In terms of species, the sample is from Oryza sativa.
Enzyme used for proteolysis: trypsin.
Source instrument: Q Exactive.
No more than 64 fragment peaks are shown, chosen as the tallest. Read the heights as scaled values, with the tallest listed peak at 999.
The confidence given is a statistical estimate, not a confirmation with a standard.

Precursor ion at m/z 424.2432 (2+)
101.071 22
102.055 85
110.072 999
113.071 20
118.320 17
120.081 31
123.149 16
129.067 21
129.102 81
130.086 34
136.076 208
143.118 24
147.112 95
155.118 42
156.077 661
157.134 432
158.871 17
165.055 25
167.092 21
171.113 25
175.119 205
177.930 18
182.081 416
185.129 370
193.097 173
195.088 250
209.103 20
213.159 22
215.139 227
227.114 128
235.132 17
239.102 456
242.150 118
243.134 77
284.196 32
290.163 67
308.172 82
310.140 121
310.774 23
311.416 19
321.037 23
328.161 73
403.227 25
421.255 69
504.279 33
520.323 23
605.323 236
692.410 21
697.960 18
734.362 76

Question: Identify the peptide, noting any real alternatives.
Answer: HGILVTAH - very strong

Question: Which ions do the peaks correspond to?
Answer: Imm-H (110.072), y1 (156.077), a2 (167.092), b2 (195.088), y2-H2O (209.103), y2 (227.114), GIL internal (284.196), b3-H2O (290.163), b3 (308.172), y3 (328.161), b4 (421.255), b5 (520.323), b7 (692.410)

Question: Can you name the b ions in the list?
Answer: b2, b3, b4, b5 and b7.

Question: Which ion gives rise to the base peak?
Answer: The peak at m/z 110.072 is assigned to Imm-H, which represents the immonium ion of histidine.